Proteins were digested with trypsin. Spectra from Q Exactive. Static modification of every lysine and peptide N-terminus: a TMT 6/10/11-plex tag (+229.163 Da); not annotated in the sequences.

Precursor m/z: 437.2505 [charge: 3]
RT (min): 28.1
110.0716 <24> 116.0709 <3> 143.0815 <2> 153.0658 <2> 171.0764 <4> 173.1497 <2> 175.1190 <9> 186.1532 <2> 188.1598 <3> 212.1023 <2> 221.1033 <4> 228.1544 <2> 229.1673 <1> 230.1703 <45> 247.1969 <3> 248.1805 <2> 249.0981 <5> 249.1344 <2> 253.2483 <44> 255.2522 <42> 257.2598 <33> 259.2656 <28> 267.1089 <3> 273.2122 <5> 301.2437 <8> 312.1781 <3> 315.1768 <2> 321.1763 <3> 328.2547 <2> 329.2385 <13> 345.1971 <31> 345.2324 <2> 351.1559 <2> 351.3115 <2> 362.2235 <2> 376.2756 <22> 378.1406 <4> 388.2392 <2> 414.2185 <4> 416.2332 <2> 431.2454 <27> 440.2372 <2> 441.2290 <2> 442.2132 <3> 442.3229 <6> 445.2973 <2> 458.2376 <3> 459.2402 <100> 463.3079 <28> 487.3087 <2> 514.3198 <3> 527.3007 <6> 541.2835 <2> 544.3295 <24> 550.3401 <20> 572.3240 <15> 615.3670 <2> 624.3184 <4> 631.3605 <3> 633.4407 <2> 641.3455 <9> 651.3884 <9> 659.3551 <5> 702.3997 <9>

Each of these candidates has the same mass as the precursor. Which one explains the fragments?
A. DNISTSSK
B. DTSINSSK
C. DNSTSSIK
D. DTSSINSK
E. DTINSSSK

Candidate A, DNISTSSK. Tally of matched b and y ions: 8 for A, 4 for B, 3 for C, 3 for D and 4 for E.

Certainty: very strong, 99%
Peaks accounted for:
m/z 230.17: intact tag
m/z 345.20: b1
m/z 376.28: y1
m/z 431.25: precursor-H2O³⁺
m/z 441.23: b2-H2O
m/z 442.21: b2-NH3
m/z 445.30: y2-H2O
m/z 459.24: b2
m/z 463.31: y2
m/z 544.33: a3
m/z 550.34: y3
m/z 572.32: b3
m/z 631.36: a4
m/z 641.35: b4-H2O
m/z 651.39: y4
m/z 659.36: b4